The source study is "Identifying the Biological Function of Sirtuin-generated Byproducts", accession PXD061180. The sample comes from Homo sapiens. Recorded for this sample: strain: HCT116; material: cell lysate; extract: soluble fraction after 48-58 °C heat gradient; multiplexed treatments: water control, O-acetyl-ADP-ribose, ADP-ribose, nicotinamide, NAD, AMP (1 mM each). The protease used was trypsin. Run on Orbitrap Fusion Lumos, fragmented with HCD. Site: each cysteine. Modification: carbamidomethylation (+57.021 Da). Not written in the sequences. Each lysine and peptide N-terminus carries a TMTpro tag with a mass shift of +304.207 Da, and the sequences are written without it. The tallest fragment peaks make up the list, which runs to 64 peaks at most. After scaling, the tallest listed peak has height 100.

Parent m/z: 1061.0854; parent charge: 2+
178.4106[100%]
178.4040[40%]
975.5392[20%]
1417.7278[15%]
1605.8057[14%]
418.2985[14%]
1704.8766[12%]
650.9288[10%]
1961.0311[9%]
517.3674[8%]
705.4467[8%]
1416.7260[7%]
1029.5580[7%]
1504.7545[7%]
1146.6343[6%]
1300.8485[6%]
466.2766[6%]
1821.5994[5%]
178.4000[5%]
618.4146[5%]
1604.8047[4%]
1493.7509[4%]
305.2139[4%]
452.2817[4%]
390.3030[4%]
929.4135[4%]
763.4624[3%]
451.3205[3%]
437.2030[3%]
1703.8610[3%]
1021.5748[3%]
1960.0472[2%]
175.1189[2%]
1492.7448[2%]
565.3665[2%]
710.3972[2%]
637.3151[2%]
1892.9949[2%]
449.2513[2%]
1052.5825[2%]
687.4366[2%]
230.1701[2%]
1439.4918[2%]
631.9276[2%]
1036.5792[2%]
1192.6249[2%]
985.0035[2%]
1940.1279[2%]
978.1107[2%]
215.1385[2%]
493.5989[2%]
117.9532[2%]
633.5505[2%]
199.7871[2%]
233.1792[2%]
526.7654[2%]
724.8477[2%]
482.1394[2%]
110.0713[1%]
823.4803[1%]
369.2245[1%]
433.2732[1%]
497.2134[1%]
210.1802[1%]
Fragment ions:
  175.1189 y(1) +R
  369.2245 y(3) +PP
  466.2766 y(4) +P
  710.3972 y(6) +PF
  975.5392 y(9) +PPA
  1416.7260 y(13)
  1604.8047 y(15) +TS
  1703.8610 y(16) +V
  418.2985 b(1) +L
  517.3674 b(2) +V
  618.4146 b(3) +T
  705.4467 b(4) +S
  1146.6343 b(8)
  449.2513 y(4)-NH3
  687.4366 b(4)-H2O
  390.3030 a(1)
  1052.5825 precursor-NH3(2+)
  305.2139 whole tag
Call: LVTSPQSEPPAPFPPPR - 99%
Elemental formula: C92[13C]7H154N22[15N]2O27; Calculated mass: 2120.1591 Da; Precursor error: -1.3 ppm; Matched intensity: 25%; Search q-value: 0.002; Measured neutral mass: 2120.156 Da; Order not fixed by the main ion series: P5-E8, P9-A11, P12-F13